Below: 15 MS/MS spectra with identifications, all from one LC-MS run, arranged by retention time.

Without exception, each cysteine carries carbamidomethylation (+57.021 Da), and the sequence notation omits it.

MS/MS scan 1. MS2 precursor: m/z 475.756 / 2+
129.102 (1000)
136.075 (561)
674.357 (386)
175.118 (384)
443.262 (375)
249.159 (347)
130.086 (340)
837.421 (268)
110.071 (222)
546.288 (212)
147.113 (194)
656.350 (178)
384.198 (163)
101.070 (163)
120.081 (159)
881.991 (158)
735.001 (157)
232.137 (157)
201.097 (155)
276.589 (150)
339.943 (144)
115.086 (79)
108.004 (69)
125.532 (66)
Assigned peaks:
101.070: Q immonium
129.102: y1-H2O
130.086: y1-NH3
136.075: Y immonium
147.113: y1
249.159: a2
656.350: y5-H2O
674.357: y5
837.421: y6
Possible sequences:
1. LYQNREK: highly likely, 95%
Share of listed intensity explained: 56%; Observed mass: 949.497 Da

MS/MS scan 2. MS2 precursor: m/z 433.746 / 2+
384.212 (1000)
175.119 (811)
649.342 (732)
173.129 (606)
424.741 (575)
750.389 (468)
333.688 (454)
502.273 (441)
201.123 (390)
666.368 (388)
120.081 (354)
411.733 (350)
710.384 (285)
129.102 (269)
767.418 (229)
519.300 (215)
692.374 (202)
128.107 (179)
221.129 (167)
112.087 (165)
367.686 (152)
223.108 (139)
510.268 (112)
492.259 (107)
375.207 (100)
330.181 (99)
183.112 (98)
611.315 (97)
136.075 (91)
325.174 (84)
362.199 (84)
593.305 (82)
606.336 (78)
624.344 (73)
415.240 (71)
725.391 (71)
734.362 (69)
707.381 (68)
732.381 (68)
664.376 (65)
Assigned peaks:
112.087: R-NH3 immonium
120.081: F immonium
173.129: a2
175.119: y1
183.112: b2-H2O
201.123: b2
325.174: y5-NH3++
330.181: b3-H2O
333.688: y5++
375.207: y6-H2O++
384.212: y6++
415.240: y3-NH3
424.741: prec-H2O++
492.259: internal FSTR
502.273: y4-NH3
519.300: y4
649.342: y5-NH3
664.376: a6
666.368: y5
692.374: b6
750.389: y6-NH3
767.418: y6
Possible sequences:
1. VTFSTRR: highly likely, 95%
Share of listed intensity explained: 76%; Observed mass: 865.477 Da

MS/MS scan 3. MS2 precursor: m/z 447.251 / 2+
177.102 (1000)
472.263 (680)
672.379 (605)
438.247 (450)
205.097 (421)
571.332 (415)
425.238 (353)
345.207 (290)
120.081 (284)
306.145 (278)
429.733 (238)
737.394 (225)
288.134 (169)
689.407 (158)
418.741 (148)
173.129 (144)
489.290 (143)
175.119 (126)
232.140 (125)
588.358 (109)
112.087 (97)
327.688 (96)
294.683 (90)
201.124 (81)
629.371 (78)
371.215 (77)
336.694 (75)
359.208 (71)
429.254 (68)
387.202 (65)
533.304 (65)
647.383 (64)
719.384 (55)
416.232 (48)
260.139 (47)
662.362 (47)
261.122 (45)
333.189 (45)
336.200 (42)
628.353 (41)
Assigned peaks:
112.087: R-NH3 immonium
120.081: F immonium
173.129: internal TV-CO
175.119: y1
177.102: a2
201.124: internal TV
205.097: b2
232.140: y2
288.134: b3-H2O
294.683: y5++
306.145: b3
336.200: y6-H2O++
336.694: y6-NH3++
345.207: y6++
371.215: y3-NH3
387.202: b4-H2O
418.741: y7++
438.247: prec-H2O++
472.263: y4-NH3
489.290: y4
571.332: y5-NH3
588.358: y5
662.362: b6
672.379: y6-NH3
689.407: y6
719.384: b7
Possible sequences:
1. GFTVTRGR: almost certain, 99%
Share of listed intensity explained: 81%; Observed mass: 892.487 Da

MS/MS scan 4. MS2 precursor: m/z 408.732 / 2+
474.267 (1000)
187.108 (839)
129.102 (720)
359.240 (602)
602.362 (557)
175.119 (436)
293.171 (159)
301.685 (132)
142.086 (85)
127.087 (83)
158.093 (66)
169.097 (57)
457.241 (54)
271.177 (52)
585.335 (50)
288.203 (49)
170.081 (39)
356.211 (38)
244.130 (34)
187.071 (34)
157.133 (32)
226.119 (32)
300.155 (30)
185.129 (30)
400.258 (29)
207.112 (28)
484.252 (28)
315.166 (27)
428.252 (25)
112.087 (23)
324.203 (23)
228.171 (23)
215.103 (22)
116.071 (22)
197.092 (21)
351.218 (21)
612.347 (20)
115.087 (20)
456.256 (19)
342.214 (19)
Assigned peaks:
112.087: R-NH3 immonium
157.133: internal AI-CO
158.093: y1-NH3
175.119: y1
185.129: internal AI
187.071: internal DA
187.108: a2
197.092: b2-H2O
215.103: b2
228.171: internal VK
244.130: internal KD
271.177: y2-NH3
288.203: y2
293.171: y5-NH3++
300.155: internal DAI
301.685: y5++
315.166: internal KDA
342.214: y3-NH3
351.218: y6++
359.240: y3
428.252: internal KDAI
456.256: y4-H2O
457.241: y4-NH3
474.267: y4
585.335: y5-NH3
602.362: y5
Possible sequences:
1. DVKDAIR: almost certain, 99%
Share of listed intensity explained: 78%; Observed mass: 815.449 Da

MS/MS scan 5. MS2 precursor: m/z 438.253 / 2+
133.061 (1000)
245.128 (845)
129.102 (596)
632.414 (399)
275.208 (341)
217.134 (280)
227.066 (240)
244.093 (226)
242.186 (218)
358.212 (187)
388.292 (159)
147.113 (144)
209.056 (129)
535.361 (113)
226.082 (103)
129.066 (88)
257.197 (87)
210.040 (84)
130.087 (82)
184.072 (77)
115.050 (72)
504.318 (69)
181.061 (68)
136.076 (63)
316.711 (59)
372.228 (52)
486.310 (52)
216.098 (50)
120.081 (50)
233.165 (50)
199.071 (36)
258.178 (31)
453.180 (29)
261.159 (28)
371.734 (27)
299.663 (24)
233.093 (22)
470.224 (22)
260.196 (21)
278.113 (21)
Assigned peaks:
120.081: F immonium
129.102: y1-H2O
130.087: y1-NH3
147.113: y1
216.098: a2
226.082: b2-H2O
227.066: b2-NH3
244.093: b2
257.197: y2-H2O
258.178: y2-NH3
275.208: y2
316.711: y5++
358.212: internal PFI
372.228: y6-NH3++
388.292: y3
486.310: internal PFIK
535.361: y4
632.414: y5
Possible sequences:
1. DQPFIKK: almost certain, 99%
Share of listed intensity explained: 48%; Observed mass: 874.491 Da

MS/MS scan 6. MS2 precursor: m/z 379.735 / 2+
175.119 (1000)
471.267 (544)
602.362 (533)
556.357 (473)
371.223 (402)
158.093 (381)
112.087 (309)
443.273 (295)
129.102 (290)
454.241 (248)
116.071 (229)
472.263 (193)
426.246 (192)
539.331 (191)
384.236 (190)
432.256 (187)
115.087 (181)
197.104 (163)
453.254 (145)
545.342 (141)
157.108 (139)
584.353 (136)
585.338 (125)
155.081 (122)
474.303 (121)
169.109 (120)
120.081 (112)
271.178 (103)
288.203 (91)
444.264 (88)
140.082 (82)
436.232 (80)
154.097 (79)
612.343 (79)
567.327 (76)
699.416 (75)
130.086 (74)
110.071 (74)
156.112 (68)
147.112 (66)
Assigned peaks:
112.087: R-NH3 immonium
157.108: y1-H2O
158.093: y1-NH3
175.119: y1
197.104: b2-NH3
271.178: y2-NH3
288.203: y2
371.223: prec-NH3++
384.236: b4
432.256: y4
443.273: a5
453.254: b5-H2O
454.241: b5-NH3
471.267: b5
545.342: y5
556.357: a6
567.327: b6-NH3
584.353: b6
585.338: y6-NH3
602.362: y6
Possible sequences:
1. RGLGSLR: almost certain, 99%
Share of listed intensity explained: 69%; Observed mass: 757.455 Da

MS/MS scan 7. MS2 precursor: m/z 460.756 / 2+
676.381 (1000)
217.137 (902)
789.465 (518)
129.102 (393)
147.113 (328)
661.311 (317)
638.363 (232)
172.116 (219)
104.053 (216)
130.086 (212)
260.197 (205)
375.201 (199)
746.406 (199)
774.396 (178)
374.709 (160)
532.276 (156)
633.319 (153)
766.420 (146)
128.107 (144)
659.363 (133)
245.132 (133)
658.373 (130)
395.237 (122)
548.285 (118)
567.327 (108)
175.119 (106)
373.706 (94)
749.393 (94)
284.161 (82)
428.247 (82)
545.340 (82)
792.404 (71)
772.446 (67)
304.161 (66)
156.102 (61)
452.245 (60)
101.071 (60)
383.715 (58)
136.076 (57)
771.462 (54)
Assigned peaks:
104.053: M immonium
129.102: y1-H2O
130.086: y1-NH3
147.113: y1
217.137: a2
245.132: b2
260.197: y2
395.237: y6++
452.245: prec-NH3++
532.276: b4
545.340: y4
633.319: a5
658.373: y5-H2O
661.311: b5
676.381: y5
746.406: a6
771.462: y6-H2O
772.446: y6-NH3
774.396: b6
789.465: y6
Possible sequences:
1. MIMRELK: almost certain, 99%
Share of listed intensity explained: 70%; Observed mass: 919.497 Da

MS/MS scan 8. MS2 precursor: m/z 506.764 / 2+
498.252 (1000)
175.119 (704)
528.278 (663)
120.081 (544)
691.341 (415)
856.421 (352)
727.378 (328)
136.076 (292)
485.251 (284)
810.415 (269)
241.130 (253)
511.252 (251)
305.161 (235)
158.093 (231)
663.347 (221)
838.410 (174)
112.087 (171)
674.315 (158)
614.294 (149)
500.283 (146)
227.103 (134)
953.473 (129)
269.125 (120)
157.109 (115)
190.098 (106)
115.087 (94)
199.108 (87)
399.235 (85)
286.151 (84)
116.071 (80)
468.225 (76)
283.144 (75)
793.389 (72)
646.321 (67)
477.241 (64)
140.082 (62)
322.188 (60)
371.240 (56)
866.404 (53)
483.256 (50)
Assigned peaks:
112.087: R-NH3 immonium
120.081: F immonium
136.076: Y immonium
157.109: y1-H2O
158.093: y1-NH3
175.119: y1
269.125: b2-NH3
286.151: b2
305.161: y2-NH3
322.188: y2
371.240: a3
399.235: b3
468.225: y3-NH3
485.251: y3
498.252: prec-NH3++
500.283: a4
511.252: b4-NH3
528.278: b4
614.294: y4
663.347: a5
674.315: b5-NH3
691.341: b5
727.378: y5
810.415: a6
838.410: b6
856.421: y6
Possible sequences:
1. REIEYFR: almost certain, 99%
Share of listed intensity explained: 84%; Observed mass: 1011.513 Da

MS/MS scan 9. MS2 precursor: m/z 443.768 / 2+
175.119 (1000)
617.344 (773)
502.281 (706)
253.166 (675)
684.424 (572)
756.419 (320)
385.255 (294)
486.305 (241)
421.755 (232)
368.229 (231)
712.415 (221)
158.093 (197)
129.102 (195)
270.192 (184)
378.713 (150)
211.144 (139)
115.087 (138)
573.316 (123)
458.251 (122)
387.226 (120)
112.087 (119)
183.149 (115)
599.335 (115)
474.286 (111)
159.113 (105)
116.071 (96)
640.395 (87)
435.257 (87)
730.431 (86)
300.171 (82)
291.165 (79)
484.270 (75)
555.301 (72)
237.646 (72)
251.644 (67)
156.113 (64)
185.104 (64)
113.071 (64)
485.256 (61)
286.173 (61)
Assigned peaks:
112.087: R-NH3 immonium
158.093: y1-NH3
175.119: y1
183.149: internal PL-CO
211.144: internal PL
251.644: b4++
253.166: b2-NH3
270.192: b2
291.165: b5-H2O++
300.171: b5++
368.229: y3-NH3
378.713: y6-NH3++
385.255: y3
387.226: y6++
435.257: prec-NH3++
474.286: a4
484.270: b4-H2O
485.256: b4-NH3
486.305: y4
502.281: b4
599.335: b5
617.344: y5
684.424: a6
712.415: b6
756.419: y6-NH3
Possible sequences:
1. LRMTPLR: almost certain, 99%
Share of listed intensity explained: 81%; Observed mass: 885.521 Da

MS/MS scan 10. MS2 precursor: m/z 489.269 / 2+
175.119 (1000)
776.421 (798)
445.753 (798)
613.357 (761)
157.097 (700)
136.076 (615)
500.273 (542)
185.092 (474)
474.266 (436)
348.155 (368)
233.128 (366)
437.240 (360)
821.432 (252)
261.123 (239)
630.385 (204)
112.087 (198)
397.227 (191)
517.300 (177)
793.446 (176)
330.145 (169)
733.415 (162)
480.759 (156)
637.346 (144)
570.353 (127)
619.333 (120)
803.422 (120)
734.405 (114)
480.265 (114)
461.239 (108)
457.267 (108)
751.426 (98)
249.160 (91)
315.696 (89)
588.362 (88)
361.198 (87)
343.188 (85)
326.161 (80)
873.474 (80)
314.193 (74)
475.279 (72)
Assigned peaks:
112.087: R-NH3 immonium
136.076: Y immonium
157.097: a2
175.119: y1
185.092: b2
233.128: internal PY-CO
261.123: internal PY
314.193: y2-NH3
315.696: y4++
330.145: b3-H2O
343.188: internal WR
348.155: b3
397.227: y5++
437.240: y6-NH3++
445.753: y6++
461.239: b4
480.265: prec-H2O++
480.759: prec-NH3++
500.273: y3-NH3
517.300: y3
613.357: y4-NH3
619.333: internal YLWR
630.385: y4
776.421: y5-NH3
793.446: y5
803.422: b6
873.474: y6-NH3
Possible sequences:
1. SPYLWRR: almost certain, 98%
Share of listed intensity explained: 83%; Observed mass: 976.523 Da

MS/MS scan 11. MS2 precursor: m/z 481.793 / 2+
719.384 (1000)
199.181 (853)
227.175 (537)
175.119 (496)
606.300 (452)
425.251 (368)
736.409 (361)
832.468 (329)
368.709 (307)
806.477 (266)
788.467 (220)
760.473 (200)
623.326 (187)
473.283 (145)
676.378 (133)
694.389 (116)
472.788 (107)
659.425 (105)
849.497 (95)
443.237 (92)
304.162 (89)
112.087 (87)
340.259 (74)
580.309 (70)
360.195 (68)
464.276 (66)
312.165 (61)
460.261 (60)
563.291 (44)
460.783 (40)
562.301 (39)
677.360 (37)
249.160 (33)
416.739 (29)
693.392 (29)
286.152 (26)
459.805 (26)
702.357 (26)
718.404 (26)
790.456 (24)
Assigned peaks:
112.087: R-NH3 immonium
175.119: y1
199.181: a2
227.175: b2
286.152: y2-H2O
304.162: y2
312.165: y4++
340.259: b3
360.195: y5-NH3++
368.709: y5++
416.739: y6-NH3++
425.251: y6++
443.237: y3-NH3
460.261: y3
472.788: prec-H2O++
473.283: prec-NH3++
562.301: internal LYRE
606.300: y4-NH3
623.326: y4
659.425: b5
718.404: y5-H2O
719.384: y5-NH3
736.409: y5
760.473: a6
788.467: b6
832.468: y6-NH3
849.497: y6
Possible sequences:
1. LLLYRER: almost certain, 99%
Share of listed intensity explained: 88%; Observed mass: 961.571 Da

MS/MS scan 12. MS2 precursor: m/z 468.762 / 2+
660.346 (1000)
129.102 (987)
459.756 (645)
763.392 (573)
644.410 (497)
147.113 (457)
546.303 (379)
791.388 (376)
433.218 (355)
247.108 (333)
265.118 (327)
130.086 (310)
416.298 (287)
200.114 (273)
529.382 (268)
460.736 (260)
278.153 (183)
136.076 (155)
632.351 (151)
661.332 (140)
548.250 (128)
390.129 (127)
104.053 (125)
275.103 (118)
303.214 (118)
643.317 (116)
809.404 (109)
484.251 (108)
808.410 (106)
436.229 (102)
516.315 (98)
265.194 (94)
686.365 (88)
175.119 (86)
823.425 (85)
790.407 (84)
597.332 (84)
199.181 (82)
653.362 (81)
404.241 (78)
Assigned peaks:
129.102: y1-H2O
130.086: y1-NH3
136.076: Y immonium
147.113: y1
265.118: a2
265.194: y4++
275.103: b2-H2O
303.214: y2
390.129: b3-H2O
404.241: y6++
416.298: y3
459.756: prec-H2O++
529.382: y4
644.410: y5
790.407: b6
Possible sequences:
1. EYDLLRK: almost certain, 99%
Share of listed intensity explained: 46%; Observed mass: 935.509 Da

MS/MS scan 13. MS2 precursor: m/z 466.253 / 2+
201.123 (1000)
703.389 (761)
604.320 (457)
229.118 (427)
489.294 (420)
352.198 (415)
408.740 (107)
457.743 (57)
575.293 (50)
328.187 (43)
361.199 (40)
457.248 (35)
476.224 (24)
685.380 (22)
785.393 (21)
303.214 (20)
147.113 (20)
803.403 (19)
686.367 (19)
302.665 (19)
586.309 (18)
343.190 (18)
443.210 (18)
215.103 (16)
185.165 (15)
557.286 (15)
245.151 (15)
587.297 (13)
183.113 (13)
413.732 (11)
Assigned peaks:
147.113: y1
201.123: a2
215.103: internal VD
229.118: b2
302.665: y4++
303.214: y2
328.187: b3
343.190: y5-H2O++
352.198: y5++
408.740: y6++
443.210: b4
457.248: prec-H2O++
457.743: prec-NH3++
489.294: y3
557.286: internal VDWR
586.309: y4-H2O
587.297: y4-NH3
604.320: y4
685.380: y5-H2O
686.367: y5-NH3
703.389: y5
785.393: b6
Possible sequences:
1. DIVDWRK: almost certain, 99%
Share of listed intensity explained: 95%; Observed mass: 930.491 Da

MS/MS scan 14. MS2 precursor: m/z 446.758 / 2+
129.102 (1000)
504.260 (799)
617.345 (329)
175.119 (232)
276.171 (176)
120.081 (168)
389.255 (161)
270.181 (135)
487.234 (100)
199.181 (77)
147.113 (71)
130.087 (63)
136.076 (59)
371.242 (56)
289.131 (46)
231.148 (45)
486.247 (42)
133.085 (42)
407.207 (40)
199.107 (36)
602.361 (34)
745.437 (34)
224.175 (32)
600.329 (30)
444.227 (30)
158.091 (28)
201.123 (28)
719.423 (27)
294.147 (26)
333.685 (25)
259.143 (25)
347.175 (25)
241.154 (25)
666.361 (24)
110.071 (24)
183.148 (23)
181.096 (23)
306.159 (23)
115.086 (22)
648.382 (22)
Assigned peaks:
120.081: F immonium
158.091: y1-NH3
175.119: y1
181.096: internal PT-H2O
199.107: internal PT
259.143: b2-NH3
276.171: b2
289.131: y2-NH3
306.159: y2
371.242: b3-H2O
389.255: b3
407.207: y3
486.247: y4-H2O
487.234: y4-NH3
504.260: y4
617.345: y5
745.437: y6
Possible sequences:
1. FKIPTMR: almost certain, 99%
Share of listed intensity explained: 55%; Observed mass: 891.501 Da

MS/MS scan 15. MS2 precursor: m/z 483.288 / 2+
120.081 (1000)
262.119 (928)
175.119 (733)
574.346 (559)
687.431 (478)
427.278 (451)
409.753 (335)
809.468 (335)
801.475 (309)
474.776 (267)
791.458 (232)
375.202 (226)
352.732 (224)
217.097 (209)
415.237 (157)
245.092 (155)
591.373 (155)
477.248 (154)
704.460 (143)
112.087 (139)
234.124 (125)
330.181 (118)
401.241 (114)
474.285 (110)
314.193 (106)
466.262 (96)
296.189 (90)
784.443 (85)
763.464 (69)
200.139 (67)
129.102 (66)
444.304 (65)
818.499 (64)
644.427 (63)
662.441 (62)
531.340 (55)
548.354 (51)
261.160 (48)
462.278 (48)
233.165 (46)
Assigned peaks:
112.087: R-NH3 immonium
120.081: F immonium
175.119: y1
233.165: internal LF-CO
234.124: a2
245.092: b2-NH3
261.160: internal LF
262.119: b2
296.189: y4++
314.193: y2-NH3
352.732: y5++
375.202: b3
401.241: y6-NH3++
409.753: y6++
427.278: y3-NH3
444.304: y3
474.285: prec-H2O++
474.776: prec-NH3++
574.346: y4-NH3
591.373: y4
687.431: y5-NH3
704.460: y5
763.464: a6
791.458: b6
801.475: y6-NH3
818.499: y6
Possible sequences:
1. FNLFLRR: almost certain, 98%
Share of listed intensity explained: 82%; Observed mass: 964.561 Da

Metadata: The experiment used HCD for fragmentation. These are synthetic peptides, not a digest.